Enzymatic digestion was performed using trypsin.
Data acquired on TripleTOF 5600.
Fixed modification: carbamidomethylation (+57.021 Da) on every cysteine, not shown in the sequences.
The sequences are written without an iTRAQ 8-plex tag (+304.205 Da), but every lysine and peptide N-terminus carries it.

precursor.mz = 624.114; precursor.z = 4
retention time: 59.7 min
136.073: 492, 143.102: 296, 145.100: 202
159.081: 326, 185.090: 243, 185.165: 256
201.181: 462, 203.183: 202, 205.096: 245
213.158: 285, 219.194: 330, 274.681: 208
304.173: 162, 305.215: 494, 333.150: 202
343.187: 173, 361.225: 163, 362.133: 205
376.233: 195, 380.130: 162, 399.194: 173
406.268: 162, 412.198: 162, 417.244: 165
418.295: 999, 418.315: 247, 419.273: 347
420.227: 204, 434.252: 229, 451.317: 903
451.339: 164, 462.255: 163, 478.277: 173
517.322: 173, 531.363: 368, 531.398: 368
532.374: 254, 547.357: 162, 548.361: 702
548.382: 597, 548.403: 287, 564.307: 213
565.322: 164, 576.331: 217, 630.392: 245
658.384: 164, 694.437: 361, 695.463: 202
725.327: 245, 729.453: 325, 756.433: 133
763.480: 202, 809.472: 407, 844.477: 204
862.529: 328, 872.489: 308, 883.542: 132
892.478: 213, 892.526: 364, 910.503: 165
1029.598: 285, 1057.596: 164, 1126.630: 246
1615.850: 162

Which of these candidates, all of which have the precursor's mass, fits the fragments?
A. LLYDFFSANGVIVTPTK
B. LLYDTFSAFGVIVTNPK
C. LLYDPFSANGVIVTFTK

B, namely LLYDTFSAFGVIVTNPK.

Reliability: very strong
Fragment assignments: 136.073: imm. Y, 418.295: b1, 451.317: y1, 548.361: y2, 694.437: b3, 809.472: b4, 862.529: y5, 892.526: b5-H2O, 910.503: b5, 1057.596: b6, 1126.630: b7-H2O